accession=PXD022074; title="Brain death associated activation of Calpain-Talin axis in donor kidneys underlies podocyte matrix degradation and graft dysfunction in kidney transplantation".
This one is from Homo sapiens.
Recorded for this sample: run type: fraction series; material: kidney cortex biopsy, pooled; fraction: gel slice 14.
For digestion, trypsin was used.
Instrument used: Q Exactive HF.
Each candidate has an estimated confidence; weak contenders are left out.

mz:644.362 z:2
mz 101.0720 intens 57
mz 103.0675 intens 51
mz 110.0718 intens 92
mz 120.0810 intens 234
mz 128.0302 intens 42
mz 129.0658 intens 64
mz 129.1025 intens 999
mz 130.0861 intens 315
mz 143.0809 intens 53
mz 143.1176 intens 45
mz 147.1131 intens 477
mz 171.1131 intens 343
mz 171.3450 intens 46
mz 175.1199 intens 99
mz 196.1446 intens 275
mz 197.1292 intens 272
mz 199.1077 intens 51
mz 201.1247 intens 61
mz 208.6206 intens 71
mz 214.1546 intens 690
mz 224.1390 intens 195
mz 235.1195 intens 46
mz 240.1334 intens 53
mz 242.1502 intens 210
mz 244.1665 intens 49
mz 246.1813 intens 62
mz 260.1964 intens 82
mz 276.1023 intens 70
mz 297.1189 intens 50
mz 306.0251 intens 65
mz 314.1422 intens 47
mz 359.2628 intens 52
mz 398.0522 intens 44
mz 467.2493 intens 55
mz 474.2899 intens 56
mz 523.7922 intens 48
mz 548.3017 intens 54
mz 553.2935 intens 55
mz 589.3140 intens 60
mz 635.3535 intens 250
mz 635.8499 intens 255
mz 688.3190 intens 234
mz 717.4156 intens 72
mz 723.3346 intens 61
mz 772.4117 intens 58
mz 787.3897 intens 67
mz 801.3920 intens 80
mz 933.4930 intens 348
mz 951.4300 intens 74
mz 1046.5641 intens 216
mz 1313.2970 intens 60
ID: QIITDKDDLVK, firm, 99%
PTMs: none | Molecular formula: C56H98N14O20 | Theoretical neutral mass: 1286.7082 Da | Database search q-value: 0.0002 | From protein: Vacuolar protein sorting-associated protein 37A (VPS37A, Q8NEZ2) | Taxon: Homo sapiens | Order not fixed by the main ion series: Q1-I2, T4-D5
Peak labels: [(101.0720, "a1"), (129.1025, "y1-H2O"), (130.0861, "y1-NH3"), (147.1131, "y1"), (214.1546, "a2"), (224.1390, "b2-H2O"), (242.1502, "b2"), (246.1813, "y2"), (359.2628, "y3"), (467.2493, "y8++"), (474.2899, "y4"), (523.7922, "y9++"), (553.2935, "b5-H2O"), (589.3140, "y5"), (635.3535, "precursor-H2O++"), (635.8499, "precursor-NH3++"), (717.4156, "y6"), (933.4930, "y8"), (1046.5641, "y9")]